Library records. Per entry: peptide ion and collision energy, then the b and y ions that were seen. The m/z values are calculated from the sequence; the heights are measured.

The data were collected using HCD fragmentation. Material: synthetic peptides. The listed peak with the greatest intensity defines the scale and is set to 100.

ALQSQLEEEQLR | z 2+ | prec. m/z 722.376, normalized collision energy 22
(175.119, 23%) y1
(185.128, 31%) b2
(288.203, 17%) y2
(313.187, 57%) b3
(400.219, 23%) b4
(416.262, 20%) y3
(522.770, 2%) y8++
(528.278, 34%) b5
(545.304, 27%) y4
(566.286, 2%) y9++
(630.315, 100%) y10++
(641.362, 35%) b6
(674.347, 40%) y5
(686.857, 10%) y11++
(770.404, 12%) b7
(803.389, 69%) y6
(899.447, 9%) b8
(916.473, 64%) y7
(1028.490, 7%) b9
(1044.532, 21%) y8
(1131.564, 68%) y9
(1156.548, 4%) b10
(1259.623, 10%) y10
(1269.632, 6%) b11

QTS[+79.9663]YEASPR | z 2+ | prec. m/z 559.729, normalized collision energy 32
(175.119, 11%) y1
(230.114, 8%) b2
(272.172, 32%) y2
(359.204, 44%) y3
(397.112, 3%) b3
(430.241, 96%) y4
(445.176, 12%) y7++
(559.283, 100%) y5
(722.347, 30%) y6
(889.345, 10%) y7
(990.393, 2%) y8

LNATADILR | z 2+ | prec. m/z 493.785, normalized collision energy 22
(175.119, 4%) y1
(228.134, 72%) b2
(288.203, 5%) y2
(299.171, 28%) b3
(380.222, 4%) y7++
(400.219, 8%) b4
(401.287, 5%) y3
(437.243, 8%) y8++
(471.256, 3%) b5
(516.314, 20%) y4
(586.283, 2%) b6
(587.351, 65%) y5
(688.399, 55%) y6
(759.436, 100%) y7
(873.479, 22%) y8

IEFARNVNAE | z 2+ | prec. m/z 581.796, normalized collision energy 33
(148.060, 50%) y1
(219.098, 37%) y2
(243.134, 71%) b2
(333.140, 6%) y3
(366.195, 3%) b6++
(387.199, 3%) y7++
(390.202, 5%) b3
(415.730, 5%) b7++
(472.751, 7%) b8++
(508.270, 10%) b9++
(617.341, 7%) b5
(702.353, 33%) y6
(731.383, 16%) b6
(773.390, 33%) y7
(830.452, 23%) b7
(920.458, 100%) y8
(944.495, 44%) b8
(1015.532, 12%) b9
(1049.501, 18%) y9

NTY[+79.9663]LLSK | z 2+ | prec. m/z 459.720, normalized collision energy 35
(147.113, 47%) y1
(216.098, 9%) b2
(234.145, 100%) y2
(347.229, 41%) y3
(402.699, 1%) y6++
(460.313, 22%) y4
(572.212, 1%) b4
(703.343, 21%) y5
(804.390, 7%) y6